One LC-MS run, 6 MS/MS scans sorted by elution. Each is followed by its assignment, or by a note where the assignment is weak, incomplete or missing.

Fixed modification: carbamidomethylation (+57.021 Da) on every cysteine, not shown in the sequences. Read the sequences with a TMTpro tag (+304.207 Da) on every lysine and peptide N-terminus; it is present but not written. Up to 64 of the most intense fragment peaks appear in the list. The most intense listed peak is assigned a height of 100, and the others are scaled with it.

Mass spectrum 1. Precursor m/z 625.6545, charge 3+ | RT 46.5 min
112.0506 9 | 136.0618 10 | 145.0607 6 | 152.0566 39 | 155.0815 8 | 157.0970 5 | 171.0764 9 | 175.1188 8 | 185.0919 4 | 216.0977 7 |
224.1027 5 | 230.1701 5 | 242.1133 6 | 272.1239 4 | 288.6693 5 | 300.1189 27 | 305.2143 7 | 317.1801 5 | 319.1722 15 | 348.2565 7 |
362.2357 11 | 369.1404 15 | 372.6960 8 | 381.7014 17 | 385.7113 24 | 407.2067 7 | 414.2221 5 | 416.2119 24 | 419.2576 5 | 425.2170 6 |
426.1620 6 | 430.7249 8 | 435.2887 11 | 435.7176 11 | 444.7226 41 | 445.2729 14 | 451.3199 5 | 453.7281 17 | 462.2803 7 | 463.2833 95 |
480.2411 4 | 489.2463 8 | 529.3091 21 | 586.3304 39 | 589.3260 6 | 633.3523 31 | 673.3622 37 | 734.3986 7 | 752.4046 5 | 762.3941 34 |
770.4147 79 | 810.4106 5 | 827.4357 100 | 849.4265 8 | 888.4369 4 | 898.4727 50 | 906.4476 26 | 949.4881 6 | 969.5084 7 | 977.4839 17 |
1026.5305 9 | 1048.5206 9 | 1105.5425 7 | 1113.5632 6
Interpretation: AEAEGPGAGTARACPR
Match probability: 90%
Matched peaks:
112.0506 9 [none] | 136.0618 10 [none] | 145.0607 6 [none] | 152.0566 39 [none] | 155.0815 8 [none] | 157.0970 5 [none] | 171.0764 9 [none] | 175.1188 8 [y1+] | 185.0919 4 [none] | 216.0977 7 [none] |
224.1027 5 [none] | 230.1701 5 [none] | 242.1133 6 [none] | 272.1239 4 [none] | 288.6693 5 [none] | 300.1189 27 [none] | 305.2143 7 [whole tag] | 317.1801 5 [none] | 319.1722 15 [none] | 348.2565 7 [a1+] |
362.2357 11 [none] | 369.1404 15 [none] | 372.6960 8 [none] | 381.7014 17 [none] | 385.7113 24 [none] | 407.2067 7 [y7-H2O++] | 414.2221 5 [none] | 416.2119 24 [y7++] | 419.2576 5 [none] | 425.2170 6 [none] |
426.1620 6 [none] | 430.7249 8 [none] | 435.2887 11 [none] | 435.7176 11 [y8-H2O++] | 444.7226 41 [y8++] | 445.2729 14 [none] | 451.3199 5 [none] | 453.7281 17 [none] | 462.2803 7 [none] | 463.2833 95 [none] |
480.2411 4 [y9++] | 489.2463 8 [none] | 529.3091 21 [none] | 586.3304 39 [none] | 589.3260 6 [none] | 633.3523 31 [none] | 673.3622 37 [none] | 734.3986 7 [a5+] | 752.4046 5 [none] | 762.3941 34 [b5+] |
770.4147 79 [none] | 810.4106 5 [none] | 827.4357 100 [none] | 849.4265 8 [none] | 888.4369 4 [y8+] | 898.4727 50 [none] | 906.4476 26 [none] | 949.4881 6 [none] | 969.5084 7 [none] | 977.4839 17 [none] |
1026.5305 9 [none] | 1048.5206 9 [none] | 1105.5425 7 [none] | 1113.5632 6 [none]

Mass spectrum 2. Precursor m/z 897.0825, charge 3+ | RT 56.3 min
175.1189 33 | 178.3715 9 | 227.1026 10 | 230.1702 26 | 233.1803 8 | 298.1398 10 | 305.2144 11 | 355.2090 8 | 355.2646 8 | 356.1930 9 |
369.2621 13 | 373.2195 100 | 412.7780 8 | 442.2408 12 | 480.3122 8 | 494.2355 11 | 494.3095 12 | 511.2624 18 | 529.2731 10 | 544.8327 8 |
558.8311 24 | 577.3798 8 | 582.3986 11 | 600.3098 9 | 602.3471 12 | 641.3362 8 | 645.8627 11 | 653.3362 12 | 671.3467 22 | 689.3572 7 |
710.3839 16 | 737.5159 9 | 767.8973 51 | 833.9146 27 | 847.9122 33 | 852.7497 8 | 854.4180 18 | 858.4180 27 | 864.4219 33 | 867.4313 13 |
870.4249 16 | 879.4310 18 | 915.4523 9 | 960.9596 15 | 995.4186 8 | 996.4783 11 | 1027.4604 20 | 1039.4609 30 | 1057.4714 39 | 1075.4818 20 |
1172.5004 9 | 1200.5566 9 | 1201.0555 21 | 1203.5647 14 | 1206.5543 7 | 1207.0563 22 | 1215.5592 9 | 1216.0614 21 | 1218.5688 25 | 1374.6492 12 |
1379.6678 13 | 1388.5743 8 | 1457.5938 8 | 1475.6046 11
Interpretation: KSYESSEDCPEAASS[Phospho]PTR
Match probability: 98%
Matched peaks:
175.1189 33 [y1+] | 178.3715 9 [none] | 227.1026 10 [int PE] | 230.1702 26 [none] | 233.1803 8 [none] | 298.1398 10 [int PEA] | 305.2144 11 [whole tag] | 355.2090 8 [y3-H2O+] | 355.2646 8 [none] | 356.1930 9 [y3-NH3+] |
369.2621 13 [b1++] | 373.2195 100 [y3+] | 412.7780 8 [b2++] | 442.2408 12 [y4-H3PO4+] | 480.3122 8 [none] | 494.2355 11 [none] | 494.3095 12 [b3++] | 511.2624 18 [none] | 529.2731 10 [y5-H3PO4+] | 544.8327 8 [none] |
558.8311 24 [b4++] | 577.3798 8 [none] | 582.3986 11 [none] | 600.3098 9 [y6-H3PO4+] | 602.3471 12 [b5++] | 641.3362 8 [none] | 645.8627 11 [b6++] | 653.3362 12 [none] | 671.3467 22 [y7-H3PO4+] | 689.3572 7 [none] |
710.3839 16 [b7++] | 737.5159 9 [b1+] | 767.8973 51 [b8++] | 833.9146 27 [none] | 847.9122 33 [b9++] | 852.7497 8 [none] | 854.4180 18 [none] | 858.4180 27 [none] | 864.4219 33 [precursor-H3PO4+++] | 867.4313 13 [none] |
870.4249 16 [none] | 879.4310 18 [none] | 915.4523 9 [none] | 960.9596 15 [b11++] | 995.4186 8 [y9+] | 996.4783 11 [b12++] | 1027.4604 20 [none] | 1039.4609 30 [none] | 1057.4714 39 [y10-H3PO4+] | 1075.4818 20 [none] |
1172.5004 9 [y11-H3PO4+] | 1200.5566 9 [none] | 1201.0555 21 [none] | 1203.5647 14 [none] | 1206.5543 7 [none] | 1207.0563 22 [none] | 1215.5592 9 [none] | 1216.0614 21 [none] | 1218.5688 25 [none] | 1374.6492 12 [none] |
1379.6678 13 [none] | 1388.5743 8 [y13-H3PO4+] | 1457.5938 8 [none] | 1475.6046 11 [y14-H3PO4+]

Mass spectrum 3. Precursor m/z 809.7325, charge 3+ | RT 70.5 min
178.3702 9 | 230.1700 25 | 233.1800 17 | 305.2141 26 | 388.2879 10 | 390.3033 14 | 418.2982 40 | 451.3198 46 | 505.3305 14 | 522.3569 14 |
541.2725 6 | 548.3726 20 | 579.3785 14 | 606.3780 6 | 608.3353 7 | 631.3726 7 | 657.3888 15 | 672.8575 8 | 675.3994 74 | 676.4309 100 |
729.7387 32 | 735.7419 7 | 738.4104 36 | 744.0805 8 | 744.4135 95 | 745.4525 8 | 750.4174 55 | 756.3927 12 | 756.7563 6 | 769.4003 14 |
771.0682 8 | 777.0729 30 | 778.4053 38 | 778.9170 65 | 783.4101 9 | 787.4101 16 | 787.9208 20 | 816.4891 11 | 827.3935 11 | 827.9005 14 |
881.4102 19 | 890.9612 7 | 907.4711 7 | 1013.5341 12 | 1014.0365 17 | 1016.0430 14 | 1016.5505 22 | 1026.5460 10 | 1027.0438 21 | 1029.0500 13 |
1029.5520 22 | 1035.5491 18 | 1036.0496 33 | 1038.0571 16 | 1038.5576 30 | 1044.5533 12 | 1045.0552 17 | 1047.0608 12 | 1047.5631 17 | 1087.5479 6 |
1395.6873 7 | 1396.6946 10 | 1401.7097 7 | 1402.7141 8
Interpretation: LSTS[Phospho]PATRDEAAS[Phospho]PGAK
Match probability: 99%
Matched peaks:
178.3702 9 [none] | 230.1700 25 [none] | 233.1800 17 [none] | 305.2141 26 [whole tag] | 388.2879 10 [none] | 390.3033 14 [a1+] | 418.2982 40 [b1+] | 451.3198 46 [y1+] | 505.3305 14 [b2+] | 522.3569 14 [y2+] |
541.2725 6 [int PATRD] | 548.3726 20 [none] | 579.3785 14 [y3+] | 606.3780 6 [b3+] | 608.3353 7 [b9-H3PO4++] | 631.3726 7 [none] | 657.3888 15 [none] | 672.8575 8 [b10-H3PO4++] | 675.3994 74 [b4-H3PO4+] | 676.4309 100 [y4+] |
729.7387 32 [none] | 735.7419 7 [none] | 738.4104 36 [none] | 744.0805 8 [none] | 744.4135 95 [none] | 745.4525 8 [y5-H3PO4+] | 750.4174 55 [none] | 756.3927 12 [none] | 756.7563 6 [none] | 769.4003 14 [none] |
771.0682 8 [none] | 777.0729 30 [precursor-H3PO4+++] | 778.4053 38 [none] | 778.9170 65 [y13-H3PO4++] | 783.4101 9 [none] | 787.4101 16 [none] | 787.9208 20 [none] | 816.4891 11 [y6-H3PO4+] | 827.3935 11 [b13-H3PO4++] | 827.9005 14 [b13-H3PO4++ M+1] |
881.4102 19 [none] | 890.9612 7 [none] | 907.4711 7 [none] | 1013.5341 12 [none] | 1014.0365 17 [none] | 1016.0430 14 [none] | 1016.5505 22 [none] | 1026.5460 10 [none] | 1027.0438 21 [none] | 1029.0500 13 [none] |
1029.5520 22 [none] | 1035.5491 18 [none] | 1036.0496 33 [none] | 1038.0571 16 [none] | 1038.5576 30 [none] | 1044.5533 12 [none] | 1045.0552 17 [none] | 1047.0608 12 [none] | 1047.5631 17 [none] | 1087.5479 6 [none] |
1395.6873 7 [none] | 1396.6946 10 [none] | 1401.7097 7 [none] | 1402.7141 8 [none]

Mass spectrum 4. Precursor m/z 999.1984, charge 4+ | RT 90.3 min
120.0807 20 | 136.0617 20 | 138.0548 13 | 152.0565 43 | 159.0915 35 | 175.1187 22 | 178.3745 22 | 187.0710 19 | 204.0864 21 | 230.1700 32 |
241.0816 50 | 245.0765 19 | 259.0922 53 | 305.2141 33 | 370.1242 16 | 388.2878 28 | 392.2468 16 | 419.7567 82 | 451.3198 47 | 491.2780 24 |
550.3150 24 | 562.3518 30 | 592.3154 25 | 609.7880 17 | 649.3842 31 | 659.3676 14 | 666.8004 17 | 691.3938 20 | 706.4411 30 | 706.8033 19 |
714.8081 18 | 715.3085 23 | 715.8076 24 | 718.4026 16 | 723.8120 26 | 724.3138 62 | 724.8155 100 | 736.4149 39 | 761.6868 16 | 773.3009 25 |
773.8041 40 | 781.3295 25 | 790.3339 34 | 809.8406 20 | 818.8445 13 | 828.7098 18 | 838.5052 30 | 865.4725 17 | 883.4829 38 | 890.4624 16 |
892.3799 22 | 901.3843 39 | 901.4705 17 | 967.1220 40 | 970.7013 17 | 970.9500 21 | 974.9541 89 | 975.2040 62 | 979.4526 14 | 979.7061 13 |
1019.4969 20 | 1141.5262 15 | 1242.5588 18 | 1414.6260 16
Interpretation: STGVSFWTQDSDENEQERQS[Phospho]DTEDGSSKR
Match probability: 35%
Other possibilities: STGVSFWTQDS[Phospho]DENEQERQSDTEDGSSKR, 25%; STGVSFWT[Phospho]QDSDENEQERQSDTEDGSSKR, 25%; something unlisted, 15%
Matched peaks (first sequence):
120.0807 20 [imm F] | 136.0617 20 [none] | 138.0548 13 [none] | 152.0565 43 [none] | 159.0915 35 [imm W] | 175.1187 22 [y1+] | 178.3745 22 [none] | 187.0710 19 [none] | 204.0864 21 [none] | 230.1700 32 [none] |
241.0816 50 [none] | 245.0765 19 [none] | 259.0922 53 [none] | 305.2141 33 [whole tag] | 370.1242 16 [none] | 388.2878 28 [none] | 392.2468 16 [b1+] | 419.7567 82 [y5++] | 451.3198 47 [none] | 491.2780 24 [none] |
550.3150 24 [b3+] | 562.3518 30 [none] | 592.3154 25 [y8++] | 609.7880 17 [none] | 649.3842 31 [b4+] | 659.3676 14 [none] | 666.8004 17 [none] | 691.3938 20 [none] | 706.4411 30 [none] | 706.8033 19 [none] |
714.8081 18 [none] | 715.3085 23 [none] | 715.8076 24 [none] | 718.4026 16 [b5-H2O+] | 723.8120 26 [none] | 724.3138 62 [none] | 724.8155 100 [y10-NH3++] | 736.4149 39 [b5+] | 761.6868 16 [none] | 773.3009 25 [none] |
773.8041 40 [none] | 781.3295 25 [none] | 790.3339 34 [none] | 809.8406 20 [none] | 818.8445 13 [none] | 828.7098 18 [none] | 838.5052 30 [y5+] | 865.4725 17 [b6-H2O+] | 883.4829 38 [b6+] | 890.4624 16 [none] |
892.3799 22 [none] | 901.3843 39 [none] | 901.4705 17 [none] | 967.1220 40 [none] | 970.7013 17 [none] | 970.9500 21 [none] | 974.9541 89 [none] | 975.2040 62 [none] | 979.4526 14 [none] | 979.7061 13 [none] |
1019.4969 20 [y15-H3PO4++] | 1141.5262 15 [none] | 1242.5588 18 [none] | 1414.6260 16 [none]

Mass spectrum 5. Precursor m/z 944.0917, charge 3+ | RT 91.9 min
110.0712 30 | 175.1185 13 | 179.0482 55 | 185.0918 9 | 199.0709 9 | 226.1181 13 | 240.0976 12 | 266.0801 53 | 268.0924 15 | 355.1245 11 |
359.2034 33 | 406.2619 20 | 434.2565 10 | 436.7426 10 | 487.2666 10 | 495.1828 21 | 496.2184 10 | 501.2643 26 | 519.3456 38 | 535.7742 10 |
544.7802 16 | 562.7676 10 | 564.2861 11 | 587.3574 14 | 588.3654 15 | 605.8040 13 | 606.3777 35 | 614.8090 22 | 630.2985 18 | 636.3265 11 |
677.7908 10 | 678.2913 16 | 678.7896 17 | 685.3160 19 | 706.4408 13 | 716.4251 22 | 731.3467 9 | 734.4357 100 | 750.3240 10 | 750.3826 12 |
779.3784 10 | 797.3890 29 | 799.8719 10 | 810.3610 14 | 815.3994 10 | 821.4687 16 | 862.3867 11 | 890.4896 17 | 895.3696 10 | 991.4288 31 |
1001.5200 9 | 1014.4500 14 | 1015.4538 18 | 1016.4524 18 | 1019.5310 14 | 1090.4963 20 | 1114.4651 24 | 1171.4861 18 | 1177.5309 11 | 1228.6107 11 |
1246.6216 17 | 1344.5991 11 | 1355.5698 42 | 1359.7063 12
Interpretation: TLSQSS[Phospho]ESGTLPSGPPGHTMEVSC
Match probability: 80%
Other possibilities: TLSQSSES[Phospho]GTLPSGPPGHTMEVSC, 15%
Matched peaks (first sequence):
110.0712 30 [imm H] | 175.1185 13 [none] | 179.0482 55 [y1+] | 185.0918 9 [int PS] | 199.0709 9 [none] | 226.1181 13 [none] | 240.0976 12 [none] | 266.0801 53 [y2+] | 268.0924 15 [none] | 355.1245 11 [none] |
359.2034 33 [none] | 406.2619 20 [b1+] | 434.2565 10 [none] | 436.7426 10 [none] | 487.2666 10 [none] | 495.1828 21 [none] | 496.2184 10 [none] | 501.2643 26 [none] | 519.3456 38 [b2+] | 535.7742 10 [none] |
544.7802 16 [none] | 562.7676 10 [none] | 564.2861 11 [none] | 587.3574 14 [none] | 588.3654 15 [b3-H2O+] | 605.8040 13 [none] | 606.3777 35 [b3+] | 614.8090 22 [none] | 630.2985 18 [none] | 636.3265 11 [none] |
677.7908 10 [none] | 678.2913 16 [y13++] | 678.7896 17 [y13++ M+1] | 685.3160 19 [none] | 706.4408 13 [a4+] | 716.4251 22 [b4-H2O+] | 731.3467 9 [none] | 734.4357 100 [b4+] | 750.3240 10 [none] | 750.3826 12 [none] |
779.3784 10 [none] | 797.3890 29 [none] | 799.8719 10 [none] | 810.3610 14 [none] | 815.3994 10 [none] | 821.4687 16 [b5+] | 862.3867 11 [none] | 890.4896 17 [b6-H3PO4+] | 895.3696 10 [none] | 991.4288 31 [none] |
1001.5200 9 [none] | 1014.4500 14 [none] | 1015.4538 18 [none] | 1016.4524 18 [none] | 1019.5310 14 [b7-H3PO4+] | 1090.4963 20 [none] | 1114.4651 24 [y10+] | 1171.4861 18 [y11+] | 1177.5309 11 [none] | 1228.6107 11 [none] |
1246.6216 17 [none] | 1344.5991 11 [b10-H2O+] | 1355.5698 42 [y13+] | 1359.7063 12 [none]

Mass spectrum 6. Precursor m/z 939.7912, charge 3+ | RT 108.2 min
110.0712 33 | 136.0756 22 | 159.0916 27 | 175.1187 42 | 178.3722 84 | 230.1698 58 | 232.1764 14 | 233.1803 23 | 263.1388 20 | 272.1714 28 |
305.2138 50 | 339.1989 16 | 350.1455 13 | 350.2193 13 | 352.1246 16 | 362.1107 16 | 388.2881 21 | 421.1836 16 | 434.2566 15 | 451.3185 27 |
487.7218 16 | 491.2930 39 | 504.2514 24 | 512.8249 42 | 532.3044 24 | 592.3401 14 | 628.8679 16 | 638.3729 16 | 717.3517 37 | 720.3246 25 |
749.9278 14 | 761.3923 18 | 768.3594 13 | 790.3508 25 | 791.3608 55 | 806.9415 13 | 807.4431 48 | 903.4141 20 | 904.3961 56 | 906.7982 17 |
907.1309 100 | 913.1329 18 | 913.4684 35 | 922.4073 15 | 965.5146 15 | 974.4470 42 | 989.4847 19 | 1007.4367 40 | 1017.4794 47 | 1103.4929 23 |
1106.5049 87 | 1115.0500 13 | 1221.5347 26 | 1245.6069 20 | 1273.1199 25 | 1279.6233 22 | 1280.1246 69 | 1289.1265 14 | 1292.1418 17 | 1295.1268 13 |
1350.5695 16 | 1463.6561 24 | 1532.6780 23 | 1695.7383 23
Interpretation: WTKYS[Phospho]LEDVSEASEQSNR
Match probability: 99%
Matched peaks:
110.0712 33 [none] | 136.0756 22 [imm Y] | 159.0916 27 [imm W] | 175.1187 42 [y1+] | 178.3722 84 [none] | 230.1698 58 [none] | 232.1764 14 [none] | 233.1803 23 [none] | 263.1388 20 [none] | 272.1714 28 [none] |
305.2138 50 [whole tag] | 339.1989 16 [none] | 350.1455 13 [none] | 350.2193 13 [none] | 352.1246 16 [none] | 362.1107 16 [none] | 388.2881 21 [none] | 421.1836 16 [none] | 434.2566 15 [none] | 451.3185 27 [none] |
487.7218 16 [none] | 491.2930 39 [b1+] | 504.2514 24 [y4+] | 512.8249 42 [b3++] | 532.3044 24 [none] | 592.3401 14 [b2+] | 628.8679 16 [b5-H3PO4++] | 638.3729 16 [none] | 717.3517 37 [none] | 720.3246 25 [y6+] |
749.9278 14 [b7-H3PO4++] | 761.3923 18 [none] | 768.3594 13 [none] | 790.3508 25 [none] | 791.3608 55 [y7+] | 806.9415 13 [none] | 807.4431 48 [b8-H3PO4++] | 903.4141 20 [none] | 904.3961 56 [none] | 906.7982 17 [none] |
907.1309 100 [precursor-H3PO4+++] | 913.1329 18 [none] | 913.4684 35 [none] | 922.4073 15 [none] | 965.5146 15 [none] | 974.4470 42 [none] | 989.4847 19 [none] | 1007.4367 40 [y9+] | 1017.4794 47 [none] | 1103.4929 23 [none] |
1106.5049 87 [y10+] | 1115.0500 13 [y17-H3PO4++] | 1221.5347 26 [y11+] | 1245.6069 20 [none] | 1273.1199 25 [none] | 1279.6233 22 [none] | 1280.1246 69 [none] | 1289.1265 14 [none] | 1292.1418 17 [none] | 1295.1268 13 [none] |
1350.5695 16 [y12+] | 1463.6561 24 [y13+] | 1532.6780 23 [y14-H3PO4+] | 1695.7383 23 [y15-H3PO4+]

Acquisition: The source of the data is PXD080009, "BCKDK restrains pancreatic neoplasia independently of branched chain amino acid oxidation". Organism: Mus musculus. Pancreas ground under liquid nitrogen, lysed with SDC, S-trap tryptic digestion, TMTpro 16-plex labelling, Fe-NTA phosphopeptide enrichment, nanoLC Orbitrap Fusion Lumos with FAIMS, DDA hrMS2. Sample details: material: pancreas tissue; extract: phosphopeptide enrichment (Fe-NTA). The protease here was trypsin. Instrument: Orbitrap Fusion Lumos, HCD.